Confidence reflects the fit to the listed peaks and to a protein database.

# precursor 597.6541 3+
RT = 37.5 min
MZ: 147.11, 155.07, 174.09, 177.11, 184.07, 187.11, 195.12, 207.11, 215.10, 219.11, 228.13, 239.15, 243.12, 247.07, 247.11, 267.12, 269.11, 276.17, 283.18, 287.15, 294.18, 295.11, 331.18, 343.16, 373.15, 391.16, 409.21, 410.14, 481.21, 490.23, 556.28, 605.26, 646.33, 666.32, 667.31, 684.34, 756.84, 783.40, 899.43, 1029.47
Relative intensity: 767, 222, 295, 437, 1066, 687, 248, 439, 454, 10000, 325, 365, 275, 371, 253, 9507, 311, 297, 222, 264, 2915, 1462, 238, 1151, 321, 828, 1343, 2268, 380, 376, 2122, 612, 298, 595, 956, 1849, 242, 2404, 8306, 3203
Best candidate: (-17.03)-QARPTYATAM(+15.99)LQSLLK, possible, 60%
Peak assignments:
  147.11 y1
  666.32 b12++

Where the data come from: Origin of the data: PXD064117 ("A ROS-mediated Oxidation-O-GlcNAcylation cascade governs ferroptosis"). The biological material was derived from Homo sapiens. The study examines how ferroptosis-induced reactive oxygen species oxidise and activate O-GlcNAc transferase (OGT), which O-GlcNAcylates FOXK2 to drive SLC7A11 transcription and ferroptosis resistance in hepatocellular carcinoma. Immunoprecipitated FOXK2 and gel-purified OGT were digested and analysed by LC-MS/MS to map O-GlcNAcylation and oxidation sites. Sample conditions: material: gel band of OGT protein; extract: SDS-PAGE in-gel trypsin digest. Digestion enzyme: trypsin. Fragmentation was carried out by HCD, with Orbitrap Fusion Lumos as the instrument.